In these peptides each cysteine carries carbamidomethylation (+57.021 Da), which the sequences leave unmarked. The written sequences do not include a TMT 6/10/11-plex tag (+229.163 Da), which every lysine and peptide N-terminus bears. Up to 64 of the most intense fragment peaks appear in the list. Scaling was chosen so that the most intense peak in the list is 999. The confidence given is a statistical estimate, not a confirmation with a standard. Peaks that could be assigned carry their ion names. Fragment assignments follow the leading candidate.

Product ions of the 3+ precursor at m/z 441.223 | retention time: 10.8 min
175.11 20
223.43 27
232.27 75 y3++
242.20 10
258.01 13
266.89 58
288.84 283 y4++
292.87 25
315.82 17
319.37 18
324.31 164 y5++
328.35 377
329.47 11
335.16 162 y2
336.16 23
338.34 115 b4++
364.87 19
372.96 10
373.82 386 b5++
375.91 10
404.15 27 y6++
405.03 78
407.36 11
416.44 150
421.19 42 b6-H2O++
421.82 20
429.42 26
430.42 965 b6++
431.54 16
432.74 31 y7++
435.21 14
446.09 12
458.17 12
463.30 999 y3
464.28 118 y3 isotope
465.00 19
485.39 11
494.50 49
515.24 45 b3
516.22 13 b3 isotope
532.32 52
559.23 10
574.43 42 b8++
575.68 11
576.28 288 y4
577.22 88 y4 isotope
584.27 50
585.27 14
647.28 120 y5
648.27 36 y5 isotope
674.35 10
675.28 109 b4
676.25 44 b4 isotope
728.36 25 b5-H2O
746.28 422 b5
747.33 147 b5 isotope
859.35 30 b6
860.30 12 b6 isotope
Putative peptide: IN[Deamidated]GCAIQCR
Estimated confidence: 0.98
Elemental formula: C50[13C]4H93N16[15N]O17S2
Bond coverage: 7 of 8
From protein: Pyruvate carboxylase, mitochondrial (PC, P11498)
Species: Homo sapiens
Observed mass: 1320.647 Da
Residues the ladder does not order: I1-N2

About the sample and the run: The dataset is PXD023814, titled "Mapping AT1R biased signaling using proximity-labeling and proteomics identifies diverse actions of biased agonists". The sample originates from Homo sapiens. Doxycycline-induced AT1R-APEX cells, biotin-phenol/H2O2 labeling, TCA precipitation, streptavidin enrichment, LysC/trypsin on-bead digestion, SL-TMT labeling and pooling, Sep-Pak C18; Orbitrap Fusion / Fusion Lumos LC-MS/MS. Conditions of this sample: material: cells (streptavidin-enriched proximity-labeled proteins); genotype: doxycycline-inducible AT1R-APEX overexpression; extract: biotin-streptavidin enrichment; method: TMT multiplexed labeling, Orbitrap. Cleaved with trypsin. Fragmentation by CID. Fragments were measured at unit resolution, so match them within 0.5 m/z.